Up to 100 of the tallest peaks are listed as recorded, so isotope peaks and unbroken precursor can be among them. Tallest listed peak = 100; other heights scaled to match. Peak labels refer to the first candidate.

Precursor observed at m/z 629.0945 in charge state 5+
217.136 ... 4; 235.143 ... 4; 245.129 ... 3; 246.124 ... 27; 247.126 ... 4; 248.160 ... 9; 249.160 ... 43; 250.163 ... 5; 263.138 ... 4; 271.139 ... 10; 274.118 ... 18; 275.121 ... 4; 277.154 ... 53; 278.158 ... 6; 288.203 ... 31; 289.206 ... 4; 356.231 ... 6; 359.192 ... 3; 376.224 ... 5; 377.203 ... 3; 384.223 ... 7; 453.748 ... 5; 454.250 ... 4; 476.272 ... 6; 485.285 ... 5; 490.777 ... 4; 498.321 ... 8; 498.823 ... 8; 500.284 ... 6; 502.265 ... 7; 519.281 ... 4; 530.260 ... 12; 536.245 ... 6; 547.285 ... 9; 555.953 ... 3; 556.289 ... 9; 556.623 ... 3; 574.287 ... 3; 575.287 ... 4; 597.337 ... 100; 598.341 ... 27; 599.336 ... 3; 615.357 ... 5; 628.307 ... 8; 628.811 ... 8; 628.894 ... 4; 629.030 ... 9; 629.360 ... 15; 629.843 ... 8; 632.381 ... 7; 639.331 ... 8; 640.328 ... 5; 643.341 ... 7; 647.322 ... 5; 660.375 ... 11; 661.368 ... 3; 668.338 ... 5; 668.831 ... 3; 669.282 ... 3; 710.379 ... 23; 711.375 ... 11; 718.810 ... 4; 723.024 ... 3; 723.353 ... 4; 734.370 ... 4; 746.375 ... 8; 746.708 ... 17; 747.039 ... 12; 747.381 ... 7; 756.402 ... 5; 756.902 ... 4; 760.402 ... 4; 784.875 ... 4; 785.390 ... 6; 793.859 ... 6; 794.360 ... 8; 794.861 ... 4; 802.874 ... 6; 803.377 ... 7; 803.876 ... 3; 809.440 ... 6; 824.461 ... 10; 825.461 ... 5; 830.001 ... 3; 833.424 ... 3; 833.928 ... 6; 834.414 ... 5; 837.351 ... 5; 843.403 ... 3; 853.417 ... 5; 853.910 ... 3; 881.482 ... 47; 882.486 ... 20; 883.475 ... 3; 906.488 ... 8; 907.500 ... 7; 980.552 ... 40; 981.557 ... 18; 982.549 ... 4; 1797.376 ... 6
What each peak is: y11++ = 668.338, y14++ = 853.417, b4+ = 536.245, b6+ = 837.351, b10++ = 669.282, b11++ = 718.810, y9-NH3++ = 574.287
First choice: SREYWDYEAHVPSWGNQDDYQLVRK
Estimated probability: 0.90
Formula: C141H197N39O44
Mass error: -0.5 ppm
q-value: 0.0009
Source protein: Casein kinase II subunit alpha' (CSNK2A2, P19784)
Likely co-fragmented peptide: IYVGNLPPDIR, charge 2, m/z 628.85; its peaks: b2+ = 277.154, y2+ = 288.203, b3+ = 376.224, y4+ = 500.284, b5+ = 547.285, y5+ = 597.337, b6+ = 660.375, y7+ = 824.461, y8+ = 881.482, y9+ = 980.552

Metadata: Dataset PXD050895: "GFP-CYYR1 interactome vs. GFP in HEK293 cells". The sample was taken from Homo sapiens. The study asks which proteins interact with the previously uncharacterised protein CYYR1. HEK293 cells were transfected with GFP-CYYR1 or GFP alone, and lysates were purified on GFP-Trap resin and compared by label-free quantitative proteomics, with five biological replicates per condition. Recorded for this sample: strain: HEK293; material: cell lysate; extract: GFP-Trap affinity pull-down. Protease for the digest: trypsin. These are HCD spectra acquired on Q Exactive HF-X.